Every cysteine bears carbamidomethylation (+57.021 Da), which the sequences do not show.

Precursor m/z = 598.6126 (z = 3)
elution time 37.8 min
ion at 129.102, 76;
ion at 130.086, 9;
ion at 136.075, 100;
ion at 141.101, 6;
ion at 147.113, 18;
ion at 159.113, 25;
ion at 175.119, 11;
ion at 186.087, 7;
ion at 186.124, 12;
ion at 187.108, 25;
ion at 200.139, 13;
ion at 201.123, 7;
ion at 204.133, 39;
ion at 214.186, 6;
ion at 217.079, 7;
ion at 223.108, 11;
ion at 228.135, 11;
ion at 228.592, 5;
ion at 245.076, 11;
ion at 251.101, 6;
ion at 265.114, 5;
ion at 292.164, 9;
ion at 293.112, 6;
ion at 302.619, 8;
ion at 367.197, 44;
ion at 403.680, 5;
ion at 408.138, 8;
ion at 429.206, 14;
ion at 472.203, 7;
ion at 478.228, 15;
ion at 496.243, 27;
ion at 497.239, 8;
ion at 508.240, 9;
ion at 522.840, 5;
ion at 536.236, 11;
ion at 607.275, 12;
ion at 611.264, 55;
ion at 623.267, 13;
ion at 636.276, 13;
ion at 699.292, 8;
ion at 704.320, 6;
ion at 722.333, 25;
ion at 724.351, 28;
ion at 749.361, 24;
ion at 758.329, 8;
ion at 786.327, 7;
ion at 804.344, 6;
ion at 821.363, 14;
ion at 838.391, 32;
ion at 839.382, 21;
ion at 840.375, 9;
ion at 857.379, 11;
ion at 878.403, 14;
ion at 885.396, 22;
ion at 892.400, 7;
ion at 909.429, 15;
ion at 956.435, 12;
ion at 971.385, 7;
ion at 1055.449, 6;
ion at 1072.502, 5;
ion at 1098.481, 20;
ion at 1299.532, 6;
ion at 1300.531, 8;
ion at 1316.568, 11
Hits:
  VSYKEDYANLDEYGK	0.99
Molecular formula: C80H116N18O29 | Monoisotopic mass: 1792.8156 Da | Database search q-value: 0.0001 | Measured neutral mass: 1792.816 Da | Order not fixed by the main ion series: V1-S2, Y3-K4, E5-D6
Peak assignments: 147.113 is y1 | 204.133 is y2 | 367.197 is y3 | 496.243 is y4 | 611.264 is y5 | 724.351 is y6 | 838.391 is y7 | 909.429 is y8 | 1072.502 is y9 | 1316.568 is y11 | 187.108 is b2 | 722.333 is b6 | 885.396 is b7 | 956.435 is b8 | 129.102 is y1-H2O | 130.086 is y1-NH3 | 186.124 is y2-H2O | 478.228 is y4-H2O | 821.363 is y7-NH3 | 892.400 is y8-NH3 | 1055.449 is y9-NH3 | 1299.532 is y11-NH3 | 704.320 is b6-H2O | 159.113 is a2 | 186.087 is internal-AN | 200.139 is internal-NL-CO | 223.108 is internal-SY-CO | 228.135 is internal-NL | 245.076 is internal-ED | 251.101 is internal-SY | 292.164 is internal-YK | 293.112 is internal-EY | 408.138 is internal-EDY | 472.203 is internal-NLDE | 508.240 is internal-SYKE | 536.236 is internal-YKED | 136.075 is imm Y | 1300.531 is y11-NH3 isotope

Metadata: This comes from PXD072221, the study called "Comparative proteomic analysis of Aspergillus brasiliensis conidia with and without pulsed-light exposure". Origin (species): Aspergillus brasiliensis CBS 101740. Conditions of this sample: strain: CBS 101740; material: conidia; treatment: untreated control; dose: 0 J/cm2. The protease here was trypsin. Recorded on Q Exactive HF.